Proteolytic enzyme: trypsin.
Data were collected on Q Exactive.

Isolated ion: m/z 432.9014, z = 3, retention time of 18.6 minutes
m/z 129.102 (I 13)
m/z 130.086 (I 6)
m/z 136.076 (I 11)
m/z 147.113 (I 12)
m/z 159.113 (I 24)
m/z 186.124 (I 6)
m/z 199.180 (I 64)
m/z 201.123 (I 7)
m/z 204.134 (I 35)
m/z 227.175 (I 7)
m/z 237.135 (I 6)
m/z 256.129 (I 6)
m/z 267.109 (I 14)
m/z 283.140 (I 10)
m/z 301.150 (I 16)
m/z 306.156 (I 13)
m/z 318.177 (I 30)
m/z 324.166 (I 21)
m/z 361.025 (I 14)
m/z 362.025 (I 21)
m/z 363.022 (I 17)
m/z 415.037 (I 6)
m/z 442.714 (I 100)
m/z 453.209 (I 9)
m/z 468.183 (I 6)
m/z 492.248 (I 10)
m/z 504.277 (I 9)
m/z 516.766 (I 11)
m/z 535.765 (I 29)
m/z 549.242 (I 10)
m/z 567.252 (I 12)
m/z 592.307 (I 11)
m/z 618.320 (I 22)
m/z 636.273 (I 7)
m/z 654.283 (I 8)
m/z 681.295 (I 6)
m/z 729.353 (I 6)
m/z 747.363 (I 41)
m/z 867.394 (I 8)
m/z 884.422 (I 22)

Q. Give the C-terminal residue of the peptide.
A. The residue is lysine (K).

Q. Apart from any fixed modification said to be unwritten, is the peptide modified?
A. No modifications to list.

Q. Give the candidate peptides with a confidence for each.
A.
* IISVHENSVNGK | confident, 99%

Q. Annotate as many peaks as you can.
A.
y1-18 129.10
y1-17 130.09
y1 147.11
y2-18 186.12
a2 199.18
IS internal 201.12
y2 204.13
b2 227.18
VH internal 237.14
HE internal 267.11
y3-17 301.15
SVH-18 internal 306.16
y3 318.18
SVH internal 324.17
y8^2+ 442.71
SVHE internal 453.21
HENS internal 468.18
y9^2+ 492.25
y5 504.28
y10^2+ 535.77
y11^2+ 592.31
y6 618.32
y7-18 729.35
y7 747.36
y8-17 867.39
y8 884.42